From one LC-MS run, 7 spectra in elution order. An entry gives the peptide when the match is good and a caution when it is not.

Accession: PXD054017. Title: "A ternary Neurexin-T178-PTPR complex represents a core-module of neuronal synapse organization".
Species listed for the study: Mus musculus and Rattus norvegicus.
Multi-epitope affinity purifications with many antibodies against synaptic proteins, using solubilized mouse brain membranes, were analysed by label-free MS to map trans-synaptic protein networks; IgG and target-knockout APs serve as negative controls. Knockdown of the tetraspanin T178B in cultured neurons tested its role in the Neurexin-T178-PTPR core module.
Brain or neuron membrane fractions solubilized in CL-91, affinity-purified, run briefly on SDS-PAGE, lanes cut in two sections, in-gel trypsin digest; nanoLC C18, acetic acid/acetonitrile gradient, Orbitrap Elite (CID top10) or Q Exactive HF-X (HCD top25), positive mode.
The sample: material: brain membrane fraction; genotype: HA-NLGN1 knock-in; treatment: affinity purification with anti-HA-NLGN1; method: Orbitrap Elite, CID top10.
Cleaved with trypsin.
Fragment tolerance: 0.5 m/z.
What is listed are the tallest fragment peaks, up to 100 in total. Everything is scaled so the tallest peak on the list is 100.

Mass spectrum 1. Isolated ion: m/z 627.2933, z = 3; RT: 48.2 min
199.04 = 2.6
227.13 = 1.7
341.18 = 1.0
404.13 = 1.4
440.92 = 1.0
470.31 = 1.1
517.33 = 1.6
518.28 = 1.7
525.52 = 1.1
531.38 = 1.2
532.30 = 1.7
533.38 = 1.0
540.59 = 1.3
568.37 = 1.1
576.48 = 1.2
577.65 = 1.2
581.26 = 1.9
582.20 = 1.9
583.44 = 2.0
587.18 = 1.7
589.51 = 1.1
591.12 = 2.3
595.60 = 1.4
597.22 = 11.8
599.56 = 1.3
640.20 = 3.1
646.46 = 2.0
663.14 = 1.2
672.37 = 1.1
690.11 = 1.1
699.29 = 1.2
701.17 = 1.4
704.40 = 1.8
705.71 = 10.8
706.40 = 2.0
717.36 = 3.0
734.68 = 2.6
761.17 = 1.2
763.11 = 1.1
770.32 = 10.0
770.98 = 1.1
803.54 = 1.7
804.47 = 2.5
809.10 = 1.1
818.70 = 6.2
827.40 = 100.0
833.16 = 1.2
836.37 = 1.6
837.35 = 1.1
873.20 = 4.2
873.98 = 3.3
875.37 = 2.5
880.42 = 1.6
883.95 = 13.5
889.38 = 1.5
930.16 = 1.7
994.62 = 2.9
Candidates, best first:
1. ILNEMRDQYEQMAE(-18.01)K | tentative, 45%
2. ILNEMRDQYE(-18.01)QMAEK | tentative, 40%
Marked peaks (best match):
| m/z | ion |
|---|---|
| 717.36 | y_6 |
| 640.20 | y_10^2 |
| 705.71 | y_11^2 |
| 770.32 | y_12^2 |
| 827.40 | y_13^2 |
| 883.95 | y_14^2 |
| 199.04 | a_2 |

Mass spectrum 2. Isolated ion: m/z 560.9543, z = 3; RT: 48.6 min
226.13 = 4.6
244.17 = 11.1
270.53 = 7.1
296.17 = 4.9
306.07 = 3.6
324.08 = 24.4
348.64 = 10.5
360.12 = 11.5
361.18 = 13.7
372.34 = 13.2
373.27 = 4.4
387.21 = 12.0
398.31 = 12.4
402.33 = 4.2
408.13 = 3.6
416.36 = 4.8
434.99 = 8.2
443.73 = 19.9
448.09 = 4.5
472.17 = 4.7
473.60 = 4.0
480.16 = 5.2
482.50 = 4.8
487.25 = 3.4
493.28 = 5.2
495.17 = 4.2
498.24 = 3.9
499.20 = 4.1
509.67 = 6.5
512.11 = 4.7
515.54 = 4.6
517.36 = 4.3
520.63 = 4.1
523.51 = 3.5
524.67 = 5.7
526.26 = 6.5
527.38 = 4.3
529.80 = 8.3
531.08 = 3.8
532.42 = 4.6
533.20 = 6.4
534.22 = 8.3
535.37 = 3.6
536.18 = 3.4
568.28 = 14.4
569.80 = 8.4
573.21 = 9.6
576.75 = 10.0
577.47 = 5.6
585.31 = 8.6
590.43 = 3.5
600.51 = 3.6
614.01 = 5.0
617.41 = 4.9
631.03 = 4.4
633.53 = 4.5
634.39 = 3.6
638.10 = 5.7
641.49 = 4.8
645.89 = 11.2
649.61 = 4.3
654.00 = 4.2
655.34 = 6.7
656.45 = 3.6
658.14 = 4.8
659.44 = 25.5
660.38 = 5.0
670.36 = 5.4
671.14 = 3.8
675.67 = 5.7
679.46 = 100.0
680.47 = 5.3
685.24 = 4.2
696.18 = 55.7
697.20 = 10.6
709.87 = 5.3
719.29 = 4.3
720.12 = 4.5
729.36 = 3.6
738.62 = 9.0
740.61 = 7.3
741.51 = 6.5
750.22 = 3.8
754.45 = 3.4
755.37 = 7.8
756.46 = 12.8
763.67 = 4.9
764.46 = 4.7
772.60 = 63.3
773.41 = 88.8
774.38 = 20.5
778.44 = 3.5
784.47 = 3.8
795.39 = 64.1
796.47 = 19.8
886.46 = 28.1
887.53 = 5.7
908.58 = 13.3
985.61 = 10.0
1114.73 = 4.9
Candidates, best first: no peptide assigned

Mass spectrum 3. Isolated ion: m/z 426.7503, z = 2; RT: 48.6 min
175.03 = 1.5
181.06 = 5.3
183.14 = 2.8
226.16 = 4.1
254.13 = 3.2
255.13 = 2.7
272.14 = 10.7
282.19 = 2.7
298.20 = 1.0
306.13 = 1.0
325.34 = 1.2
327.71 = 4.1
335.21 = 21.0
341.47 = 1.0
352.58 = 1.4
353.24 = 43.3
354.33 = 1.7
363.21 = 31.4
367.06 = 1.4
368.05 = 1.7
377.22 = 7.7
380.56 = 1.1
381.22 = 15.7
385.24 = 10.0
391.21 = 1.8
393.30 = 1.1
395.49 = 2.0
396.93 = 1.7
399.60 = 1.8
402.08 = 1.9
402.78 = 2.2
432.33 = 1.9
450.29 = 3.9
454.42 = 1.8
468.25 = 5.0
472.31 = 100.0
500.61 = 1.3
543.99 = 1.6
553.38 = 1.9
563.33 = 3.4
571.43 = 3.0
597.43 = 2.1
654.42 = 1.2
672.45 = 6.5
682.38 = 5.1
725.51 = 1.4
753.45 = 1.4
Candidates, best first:
1. AVVE(-18.01)SLPR | fair, 75%
2. AVE(-18.01)VSLPR | speculative, 10%
Marked peaks (best match):
| m/z | ion |
|---|---|
| 272.14 | y_2 |
| 385.24 | y_3 |
| 472.31 | y_4 |
| 682.38 | y_6 |
| 381.22 | b_4 |
| 468.25 | b_5 |
| 254.13 | y_2-18 |
| 363.21 | b_4-18 |
| 450.29 | b_5-18 |
| 563.33 | b_6-18 |
| 353.24 | a_4 |

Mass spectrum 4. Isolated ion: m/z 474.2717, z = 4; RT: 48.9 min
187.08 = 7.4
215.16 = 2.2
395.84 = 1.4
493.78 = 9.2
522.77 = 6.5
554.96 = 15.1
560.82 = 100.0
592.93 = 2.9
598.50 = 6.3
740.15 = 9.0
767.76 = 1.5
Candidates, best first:
1. TINSPLRPNQVIRFE(-18.01)K | speculative, 20%
2. TINS(-18.01)PLRPNQVIRFEK | speculative, 5%
Marked peaks (best match):
| m/z | ion |
|---|---|
| 740.15 | y_12^2 |
| 493.78 | y_12^3 |
| 522.77 | y_13^3 |
| 560.82 | y_14^3 |
| 215.16 | b_2 |
| 554.96 | y_14-18^3 |
| 187.08 | a_2 |

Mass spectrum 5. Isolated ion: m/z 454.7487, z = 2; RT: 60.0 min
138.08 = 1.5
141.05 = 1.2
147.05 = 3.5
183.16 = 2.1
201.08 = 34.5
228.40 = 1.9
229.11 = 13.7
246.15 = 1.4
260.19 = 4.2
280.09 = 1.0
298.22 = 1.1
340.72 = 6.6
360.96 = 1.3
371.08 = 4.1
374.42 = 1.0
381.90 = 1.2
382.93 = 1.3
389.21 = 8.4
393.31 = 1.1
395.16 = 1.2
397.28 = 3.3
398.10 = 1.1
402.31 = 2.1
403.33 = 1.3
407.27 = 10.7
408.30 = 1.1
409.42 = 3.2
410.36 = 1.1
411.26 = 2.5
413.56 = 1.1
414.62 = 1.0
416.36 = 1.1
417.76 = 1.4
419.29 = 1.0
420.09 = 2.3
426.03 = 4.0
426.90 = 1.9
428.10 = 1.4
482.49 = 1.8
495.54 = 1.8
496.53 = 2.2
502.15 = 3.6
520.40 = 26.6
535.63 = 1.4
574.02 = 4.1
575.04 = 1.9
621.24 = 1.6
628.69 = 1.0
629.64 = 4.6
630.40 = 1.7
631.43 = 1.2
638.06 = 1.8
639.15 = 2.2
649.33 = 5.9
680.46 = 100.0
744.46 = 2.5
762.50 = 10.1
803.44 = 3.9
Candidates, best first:
1. DLC(+57.02)LFIK | firm, 99%
Marked peaks:
| m/z | ion |
|---|---|
| 147.05 | y_1 |
| 260.19 | y_2 |
| 407.27 | y_3 |
| 520.40 | y_4 |
| 680.46 | y_5 |
| 340.72 | y_5^2 |
| 397.28 | y_6^2 |
| 229.11 | b_2 |
| 389.21 | b_3 |
| 502.15 | b_4 |
| 649.33 | b_5 |
| 762.50 | b_6 |
| 371.08 | b_3-18 |
| 744.46 | b_6-18 |
| 201.08 | a_2 |
| 408.30 | y_3+i |

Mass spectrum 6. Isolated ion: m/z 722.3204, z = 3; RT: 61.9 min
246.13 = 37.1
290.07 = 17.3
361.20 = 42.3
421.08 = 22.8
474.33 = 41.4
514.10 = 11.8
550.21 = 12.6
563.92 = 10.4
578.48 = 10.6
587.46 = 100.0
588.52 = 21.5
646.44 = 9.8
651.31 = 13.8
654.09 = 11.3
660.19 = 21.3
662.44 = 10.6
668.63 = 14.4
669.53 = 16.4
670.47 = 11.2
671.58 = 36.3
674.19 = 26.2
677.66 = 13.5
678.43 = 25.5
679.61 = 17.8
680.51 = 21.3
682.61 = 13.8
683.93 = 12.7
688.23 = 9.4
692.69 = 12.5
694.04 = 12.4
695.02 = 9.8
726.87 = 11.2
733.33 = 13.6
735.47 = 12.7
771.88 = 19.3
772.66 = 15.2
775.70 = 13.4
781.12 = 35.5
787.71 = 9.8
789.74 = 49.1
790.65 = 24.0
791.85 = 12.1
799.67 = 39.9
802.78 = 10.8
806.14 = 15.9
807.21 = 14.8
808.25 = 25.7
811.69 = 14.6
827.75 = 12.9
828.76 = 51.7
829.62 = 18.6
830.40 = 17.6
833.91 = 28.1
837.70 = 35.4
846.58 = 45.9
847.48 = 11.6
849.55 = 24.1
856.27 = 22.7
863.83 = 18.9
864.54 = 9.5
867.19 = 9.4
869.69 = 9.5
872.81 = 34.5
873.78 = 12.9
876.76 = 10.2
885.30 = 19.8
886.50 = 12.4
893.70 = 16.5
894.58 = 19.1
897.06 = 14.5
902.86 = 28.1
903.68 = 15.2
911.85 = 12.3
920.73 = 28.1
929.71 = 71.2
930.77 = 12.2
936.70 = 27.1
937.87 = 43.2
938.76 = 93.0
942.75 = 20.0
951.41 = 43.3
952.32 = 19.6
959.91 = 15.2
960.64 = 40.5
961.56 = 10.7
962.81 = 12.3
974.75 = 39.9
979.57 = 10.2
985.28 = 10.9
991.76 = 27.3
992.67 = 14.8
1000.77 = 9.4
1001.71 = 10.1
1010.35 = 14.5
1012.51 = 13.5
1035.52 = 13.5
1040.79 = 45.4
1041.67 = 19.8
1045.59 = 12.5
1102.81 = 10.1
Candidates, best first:
1. C(+57.02)EMEQQSQEYQILLDVK and an aluminium ion in place of three protons (+23.958 Da), position not fixed by the fragments | good, 90%
Marked peaks:
| m/z | ion |
|---|---|
| 246.13 | y_2 |
| 361.20 | y_3 |
| 474.33 | y_4 |
| 587.46 | y_5 |
| 828.76 | y_7 |
| 991.76 | y_8 |
| 680.51 | y_11^2 |
| 872.81 | y_14^2 |
| 938.76 | y_15^2 |
| 290.07 | b_2 |
| 421.08 | b_3 |
| 550.21 | b_4 |
| 669.53 | b_10^2 |
| 733.33 | b_11^2 |
| 789.74 | b_12^2 |
| 846.58 | b_13^2 |
| 960.64 | b_15^2 |
| 781.12 | b_12-18^2 |
| 951.41 | b_15-18^2 |
| 588.52 | y_5+i |
| 829.62 | y_7+i |
| 992.67 | y_8+i |

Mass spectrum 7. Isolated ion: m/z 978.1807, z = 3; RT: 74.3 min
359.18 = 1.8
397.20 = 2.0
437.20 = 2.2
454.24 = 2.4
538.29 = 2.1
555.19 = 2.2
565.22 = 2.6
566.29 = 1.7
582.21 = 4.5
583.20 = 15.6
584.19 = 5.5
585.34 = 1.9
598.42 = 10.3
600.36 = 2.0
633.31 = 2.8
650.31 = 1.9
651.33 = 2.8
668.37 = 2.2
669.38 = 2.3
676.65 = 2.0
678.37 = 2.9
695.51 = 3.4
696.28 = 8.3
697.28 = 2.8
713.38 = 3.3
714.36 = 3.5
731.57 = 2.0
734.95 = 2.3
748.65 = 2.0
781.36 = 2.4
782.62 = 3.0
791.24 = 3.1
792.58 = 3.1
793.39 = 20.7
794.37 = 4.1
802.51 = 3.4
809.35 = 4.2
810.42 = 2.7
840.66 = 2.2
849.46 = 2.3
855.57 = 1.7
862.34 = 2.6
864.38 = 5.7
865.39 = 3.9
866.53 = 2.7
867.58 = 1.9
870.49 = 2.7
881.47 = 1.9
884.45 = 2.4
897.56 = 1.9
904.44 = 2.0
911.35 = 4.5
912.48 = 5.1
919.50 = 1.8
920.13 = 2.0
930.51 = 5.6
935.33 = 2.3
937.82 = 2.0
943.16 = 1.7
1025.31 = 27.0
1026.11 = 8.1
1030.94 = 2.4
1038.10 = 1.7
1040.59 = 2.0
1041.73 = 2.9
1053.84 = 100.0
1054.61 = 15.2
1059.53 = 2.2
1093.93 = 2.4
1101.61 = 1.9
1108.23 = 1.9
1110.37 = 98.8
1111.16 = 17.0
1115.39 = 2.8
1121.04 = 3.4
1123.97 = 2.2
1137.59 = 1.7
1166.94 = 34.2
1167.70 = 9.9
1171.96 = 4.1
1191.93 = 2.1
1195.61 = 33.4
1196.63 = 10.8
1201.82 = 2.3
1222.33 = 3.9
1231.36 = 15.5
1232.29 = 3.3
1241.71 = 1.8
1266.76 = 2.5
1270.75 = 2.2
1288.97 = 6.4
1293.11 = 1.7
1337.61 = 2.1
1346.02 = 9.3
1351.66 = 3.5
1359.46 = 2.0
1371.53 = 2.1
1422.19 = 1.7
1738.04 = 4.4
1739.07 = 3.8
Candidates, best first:
1. ELNN(+0.98)EILGPVIQFLGVPYAAPPTGEHR | tentative, 55%
2. ELN(+0.98)NEILGPVIQFLGVPYAAPPTGEHR | speculative, 25%
Marked peaks (best match):
| m/z | ion |
|---|---|
| 793.39 | y_7 |
| 864.38 | y_8 |
| 1195.61 | y_11 |
| 598.42 | y_11^2 |
| 1351.66 | y_13 |
| 870.49 | y_16^2 |
| 1025.31 | y_19^2 |
| 1053.84 | y_20^2 |
| 1110.37 | y_21^2 |
| 1166.94 | y_22^2 |
| 1231.36 | y_23^2 |
| 1346.02 | y_25^2 |
| 714.36 | b_6 |
| 884.45 | b_8 |
| 1738.04 | b_16 |
| 582.21 | y_5-17 |
| 678.37 | y_6-18 |
| 454.24 | b_4-18 |
| 583.20 | b_5-18 |
| 809.35 | b_7-18 |
| 696.28 | y_6 or b_6-18 |
| 794.37 | y_7+i |
| 865.39 | y_8+i |
| 1196.63 | y_11+i |
| 1739.07 | b_16+i |